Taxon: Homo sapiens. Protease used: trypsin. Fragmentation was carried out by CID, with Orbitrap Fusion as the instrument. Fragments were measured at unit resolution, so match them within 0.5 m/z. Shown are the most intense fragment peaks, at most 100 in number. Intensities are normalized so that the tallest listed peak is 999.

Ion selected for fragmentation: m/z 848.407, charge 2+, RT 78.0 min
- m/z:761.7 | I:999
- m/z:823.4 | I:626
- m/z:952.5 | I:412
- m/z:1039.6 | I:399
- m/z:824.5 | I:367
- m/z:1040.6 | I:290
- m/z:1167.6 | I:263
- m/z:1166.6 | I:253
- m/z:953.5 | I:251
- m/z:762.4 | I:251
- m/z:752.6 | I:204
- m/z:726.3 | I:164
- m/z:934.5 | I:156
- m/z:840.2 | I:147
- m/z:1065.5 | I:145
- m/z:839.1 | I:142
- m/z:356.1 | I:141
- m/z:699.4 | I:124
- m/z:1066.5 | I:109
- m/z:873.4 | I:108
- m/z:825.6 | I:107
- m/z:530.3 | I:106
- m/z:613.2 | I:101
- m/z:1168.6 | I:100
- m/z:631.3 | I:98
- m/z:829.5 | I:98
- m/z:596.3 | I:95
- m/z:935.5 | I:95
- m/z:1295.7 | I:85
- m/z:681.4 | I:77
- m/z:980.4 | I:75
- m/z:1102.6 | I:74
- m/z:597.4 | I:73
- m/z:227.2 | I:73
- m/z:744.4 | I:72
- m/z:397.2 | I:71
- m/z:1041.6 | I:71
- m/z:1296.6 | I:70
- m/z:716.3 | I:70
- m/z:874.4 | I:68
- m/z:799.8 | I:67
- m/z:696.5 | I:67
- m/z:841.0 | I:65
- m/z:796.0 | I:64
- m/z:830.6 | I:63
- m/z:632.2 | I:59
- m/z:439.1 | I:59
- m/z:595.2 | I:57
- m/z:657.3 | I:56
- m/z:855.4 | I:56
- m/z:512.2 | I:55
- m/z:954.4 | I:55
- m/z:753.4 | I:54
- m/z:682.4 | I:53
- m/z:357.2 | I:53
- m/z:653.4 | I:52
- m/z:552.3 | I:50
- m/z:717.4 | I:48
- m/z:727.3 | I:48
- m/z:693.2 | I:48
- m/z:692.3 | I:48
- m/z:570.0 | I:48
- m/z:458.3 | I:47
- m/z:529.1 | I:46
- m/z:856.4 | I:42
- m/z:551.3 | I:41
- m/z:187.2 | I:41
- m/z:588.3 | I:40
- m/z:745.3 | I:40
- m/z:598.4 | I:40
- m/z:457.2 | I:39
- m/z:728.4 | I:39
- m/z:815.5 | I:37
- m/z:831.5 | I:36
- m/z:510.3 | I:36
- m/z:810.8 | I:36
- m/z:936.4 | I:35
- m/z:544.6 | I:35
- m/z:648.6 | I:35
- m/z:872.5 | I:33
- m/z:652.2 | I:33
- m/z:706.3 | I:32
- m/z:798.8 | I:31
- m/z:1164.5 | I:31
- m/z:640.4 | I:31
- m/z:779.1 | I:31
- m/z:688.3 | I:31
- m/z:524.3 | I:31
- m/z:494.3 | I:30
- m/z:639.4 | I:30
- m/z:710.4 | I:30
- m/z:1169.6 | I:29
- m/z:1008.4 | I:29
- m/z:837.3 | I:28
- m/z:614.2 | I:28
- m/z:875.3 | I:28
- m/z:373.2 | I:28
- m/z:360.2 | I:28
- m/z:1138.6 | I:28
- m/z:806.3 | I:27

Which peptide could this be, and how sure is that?
SSPEETIEPESLHQL
Probability correct: 99%
Not ruled out: none found

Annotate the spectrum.
373.2 a4, 397.2 y3, 510.3 y4, 512.2 b5-H2O, 530.3 b5, 597.4 y5, 613.2 b6-H2O, 614.2 b6-H2O M+1, 631.3 b6, 716.3 a7, 726.3 y6 or b7-H2O, 744.4 b7, 745.3 b7 M+1, 761.7 y13++, 823.4 y7, 824.5 y7 M+1, 840.2 precursor-NH3++, 855.4 b8-H2O, 873.4 b8, 874.4 b8 M+1, 934.5 y8-H2O, 952.5 y8, 953.5 y8 M+1, 1065.5 y9, 1066.5 y9 M+1, 1166.6 y10, 1295.7 y11, 1296.6 y11 M+1

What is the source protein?
Pogo transposable element with ZNF domain (POGZ, Q7Z3K3), residues 1373 to 1387.